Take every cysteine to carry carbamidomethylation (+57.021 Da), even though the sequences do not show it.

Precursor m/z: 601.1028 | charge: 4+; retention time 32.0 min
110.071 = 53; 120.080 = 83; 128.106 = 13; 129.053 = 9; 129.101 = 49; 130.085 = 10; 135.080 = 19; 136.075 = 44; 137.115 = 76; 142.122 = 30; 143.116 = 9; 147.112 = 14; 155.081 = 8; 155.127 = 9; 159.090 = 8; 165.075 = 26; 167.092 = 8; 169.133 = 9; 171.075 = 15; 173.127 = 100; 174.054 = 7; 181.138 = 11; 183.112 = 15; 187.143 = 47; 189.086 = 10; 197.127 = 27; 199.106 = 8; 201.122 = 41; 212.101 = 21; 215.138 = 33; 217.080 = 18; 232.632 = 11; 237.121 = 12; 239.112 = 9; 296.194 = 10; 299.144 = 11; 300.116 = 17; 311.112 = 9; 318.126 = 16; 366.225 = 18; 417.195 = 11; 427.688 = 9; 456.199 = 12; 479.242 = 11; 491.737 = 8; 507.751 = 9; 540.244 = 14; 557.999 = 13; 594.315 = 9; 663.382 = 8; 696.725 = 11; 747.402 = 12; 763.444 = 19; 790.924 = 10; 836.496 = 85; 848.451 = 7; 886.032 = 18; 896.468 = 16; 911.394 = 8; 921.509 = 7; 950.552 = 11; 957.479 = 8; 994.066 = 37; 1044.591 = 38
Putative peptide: ITVTSEVPFSKRYLKYLTKK
Match confidence: 0.90
Lower-ranked matches: none
Molecular formula: C113H185N27O30
Calculated monoisotopic mass: 2400.3781 Da
Error: +1.7 ppm
Explained intensity: 43%
From protein: Large ribosomal subunit protein eL22 (RPL22, P35268)
Residues: 70-89
Labelled peaks: imm. F (120.080), y1-18 (129.101), y1-17 (130.085), imm. Y (136.075), y1 (147.112), a2 (187.143), b2-18 (197.127), b2 (215.138), b3-18 (296.194), internal TSE-18 (300.116), internal TSE (318.126), internal VTSE (417.195), y13(3+) (557.999), y17(3+) (696.725), y13(2+) (836.496), y14(2+) (886.032), y15(2+) (950.552), y16(2+) (994.066), y17(2+) (1044.591)

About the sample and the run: The sample was taken from Homo sapiens. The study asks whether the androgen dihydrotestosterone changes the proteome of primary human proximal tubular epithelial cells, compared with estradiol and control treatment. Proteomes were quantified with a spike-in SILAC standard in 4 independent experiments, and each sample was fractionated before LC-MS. Primary human proximal tubular epithelial cells treated with hormones; lysates mixed with heavy SILAC spike-in standard, digested, fractionated (about 9 fractions per sample), analysed by LC-MS/MS on a Q Exactive. Sample details: material: primary proximal tubular epithelial cells; method: SILAC spike-in (heavy reference), Q Exactive. Fragmentation mode: HCD.